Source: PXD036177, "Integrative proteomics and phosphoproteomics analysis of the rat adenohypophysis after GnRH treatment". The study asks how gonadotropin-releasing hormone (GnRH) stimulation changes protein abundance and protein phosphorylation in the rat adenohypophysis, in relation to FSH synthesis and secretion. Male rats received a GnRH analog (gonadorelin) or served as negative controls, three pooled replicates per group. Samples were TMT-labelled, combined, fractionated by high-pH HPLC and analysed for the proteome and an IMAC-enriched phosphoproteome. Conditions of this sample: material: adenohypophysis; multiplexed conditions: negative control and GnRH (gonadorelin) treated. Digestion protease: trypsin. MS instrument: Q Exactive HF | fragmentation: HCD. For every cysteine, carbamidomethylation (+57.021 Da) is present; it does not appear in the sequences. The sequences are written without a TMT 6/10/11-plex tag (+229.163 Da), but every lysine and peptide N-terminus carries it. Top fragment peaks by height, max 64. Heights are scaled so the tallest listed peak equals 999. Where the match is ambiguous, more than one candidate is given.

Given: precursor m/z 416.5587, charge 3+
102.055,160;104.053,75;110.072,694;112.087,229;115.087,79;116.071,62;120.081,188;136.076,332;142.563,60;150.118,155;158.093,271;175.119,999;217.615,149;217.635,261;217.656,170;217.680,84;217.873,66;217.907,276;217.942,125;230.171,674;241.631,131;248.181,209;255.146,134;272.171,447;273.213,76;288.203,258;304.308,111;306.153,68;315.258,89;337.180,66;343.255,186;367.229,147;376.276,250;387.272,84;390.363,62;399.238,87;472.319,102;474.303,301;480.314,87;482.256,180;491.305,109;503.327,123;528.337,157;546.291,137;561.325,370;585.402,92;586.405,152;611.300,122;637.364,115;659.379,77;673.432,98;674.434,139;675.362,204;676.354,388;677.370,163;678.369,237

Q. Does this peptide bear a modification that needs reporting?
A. No, none to report.

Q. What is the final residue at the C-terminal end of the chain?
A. R (arginine).

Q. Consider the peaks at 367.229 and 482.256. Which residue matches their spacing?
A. The step is 115.027; aspartate (D) has residue mass 115.027 and matches it.

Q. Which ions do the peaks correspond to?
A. y1 +R (175.119), y3 +LV (387.272), y4 +S (474.303), y5 +Y (637.364), b1 +H (367.229), b2 +D (482.256), b2^2+ (241.631), b3 +E (611.300), b3^2+ (306.153), y1-NH3 (158.093), E immonium (102.055), H immonium (110.072), R-NH3 immonium (112.087), Y immonium (136.076), intact tag (230.171)

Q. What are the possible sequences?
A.
#1 HDEYSLVR (near certain)

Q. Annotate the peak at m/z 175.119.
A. The peak at m/z 175.119 is the ion y1, which here means the last residue (R), charge 1+.

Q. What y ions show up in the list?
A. y1, y3, y4 and y5.